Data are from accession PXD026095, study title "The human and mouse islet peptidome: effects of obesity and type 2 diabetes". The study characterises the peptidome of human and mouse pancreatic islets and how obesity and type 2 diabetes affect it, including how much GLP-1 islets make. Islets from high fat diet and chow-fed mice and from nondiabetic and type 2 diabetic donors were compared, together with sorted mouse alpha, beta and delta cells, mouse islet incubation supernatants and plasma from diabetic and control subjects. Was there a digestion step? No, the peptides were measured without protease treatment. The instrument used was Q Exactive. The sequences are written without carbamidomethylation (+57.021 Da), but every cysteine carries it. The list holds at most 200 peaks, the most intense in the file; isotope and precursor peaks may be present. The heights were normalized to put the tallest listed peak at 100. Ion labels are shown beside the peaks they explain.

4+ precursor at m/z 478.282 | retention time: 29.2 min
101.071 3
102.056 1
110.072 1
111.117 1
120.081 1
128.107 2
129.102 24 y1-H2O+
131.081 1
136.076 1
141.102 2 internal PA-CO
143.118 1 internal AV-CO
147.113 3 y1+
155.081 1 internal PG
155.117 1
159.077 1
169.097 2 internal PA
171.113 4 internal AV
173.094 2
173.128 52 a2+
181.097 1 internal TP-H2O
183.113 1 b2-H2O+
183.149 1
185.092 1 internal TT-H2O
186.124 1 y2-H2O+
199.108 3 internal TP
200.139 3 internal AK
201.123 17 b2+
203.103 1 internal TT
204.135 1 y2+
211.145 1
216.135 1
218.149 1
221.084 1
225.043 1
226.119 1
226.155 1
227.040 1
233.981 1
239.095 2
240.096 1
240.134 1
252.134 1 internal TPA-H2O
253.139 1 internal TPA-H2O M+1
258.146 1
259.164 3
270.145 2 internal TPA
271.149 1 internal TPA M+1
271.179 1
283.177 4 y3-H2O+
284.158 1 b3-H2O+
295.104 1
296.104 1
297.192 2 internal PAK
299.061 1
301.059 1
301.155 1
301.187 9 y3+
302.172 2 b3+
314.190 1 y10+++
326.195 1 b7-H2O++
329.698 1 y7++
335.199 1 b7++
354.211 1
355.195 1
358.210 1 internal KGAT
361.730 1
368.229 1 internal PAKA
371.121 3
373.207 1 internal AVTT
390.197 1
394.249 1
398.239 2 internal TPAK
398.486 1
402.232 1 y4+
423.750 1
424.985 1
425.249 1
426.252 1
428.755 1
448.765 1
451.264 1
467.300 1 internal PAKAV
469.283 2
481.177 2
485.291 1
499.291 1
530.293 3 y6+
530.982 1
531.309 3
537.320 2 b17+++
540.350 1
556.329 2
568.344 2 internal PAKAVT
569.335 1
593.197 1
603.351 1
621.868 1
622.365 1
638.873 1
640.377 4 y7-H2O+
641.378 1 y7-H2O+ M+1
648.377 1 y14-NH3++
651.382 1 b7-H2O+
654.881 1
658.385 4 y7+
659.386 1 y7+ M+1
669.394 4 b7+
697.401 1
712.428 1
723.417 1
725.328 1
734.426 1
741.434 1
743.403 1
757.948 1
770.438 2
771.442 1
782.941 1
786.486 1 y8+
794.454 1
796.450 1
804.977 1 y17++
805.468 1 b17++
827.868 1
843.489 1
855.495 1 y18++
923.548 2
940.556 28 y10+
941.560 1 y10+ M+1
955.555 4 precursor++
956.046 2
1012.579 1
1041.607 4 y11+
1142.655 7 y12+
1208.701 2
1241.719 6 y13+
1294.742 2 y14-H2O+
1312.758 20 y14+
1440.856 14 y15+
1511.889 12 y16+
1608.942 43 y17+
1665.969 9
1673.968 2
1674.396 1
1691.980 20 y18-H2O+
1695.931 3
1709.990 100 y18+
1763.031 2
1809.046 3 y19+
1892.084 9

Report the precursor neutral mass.
Neutral mass = 4 × (m/z − 1.00728) = 1909.099 Da.

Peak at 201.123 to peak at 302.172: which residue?
A difference of 101.049 is observed; it matches threonine (T), residue mass 101.048.

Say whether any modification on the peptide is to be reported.
No reportable modification.

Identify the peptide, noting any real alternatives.
TVTPAKAVTTPGKKGATPGK
Confidence: high

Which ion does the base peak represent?
The signal at m/z 1709.990 corresponds to y18+, namely the last 18 residues (TPAKAVTTPGKKGATPGK), charge 1+.

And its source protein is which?
Nucleolin (NCL, P19338, Homo sapiens), residues 97 to 116.